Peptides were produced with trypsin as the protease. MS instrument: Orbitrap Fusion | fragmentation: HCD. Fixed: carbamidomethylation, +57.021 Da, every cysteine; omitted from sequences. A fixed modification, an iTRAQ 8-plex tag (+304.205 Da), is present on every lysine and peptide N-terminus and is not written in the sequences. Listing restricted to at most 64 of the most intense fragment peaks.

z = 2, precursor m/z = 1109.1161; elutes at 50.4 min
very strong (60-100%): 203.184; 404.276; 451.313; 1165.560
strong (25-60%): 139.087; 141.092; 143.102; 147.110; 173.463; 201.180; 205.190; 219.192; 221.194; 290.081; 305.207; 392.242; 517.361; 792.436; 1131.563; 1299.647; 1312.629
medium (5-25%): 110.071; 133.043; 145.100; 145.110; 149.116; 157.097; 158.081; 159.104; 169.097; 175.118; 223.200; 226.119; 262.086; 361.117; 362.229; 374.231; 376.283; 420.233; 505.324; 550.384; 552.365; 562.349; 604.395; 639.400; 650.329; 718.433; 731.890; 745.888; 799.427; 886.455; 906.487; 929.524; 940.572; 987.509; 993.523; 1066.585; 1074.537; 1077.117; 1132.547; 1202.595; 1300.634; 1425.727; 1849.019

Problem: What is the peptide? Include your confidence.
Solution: VLSNM[+15.9949]GAHFGGYLVK, 99%

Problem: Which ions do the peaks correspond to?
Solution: 110.071 = H immonium | 376.283 = a(1) | 404.276 = b(1) | 451.313 = y(1) | 517.361 = b(2) | 550.384 = y(2) | 604.395 = b(3) | 718.433 = b(4) | 929.524 = b(7)-CH4SO | 940.572 = y(6) | 993.523 = b(7) | 1066.585 = b(8)-CH4SO | 1077.117 = parent-CH4SO++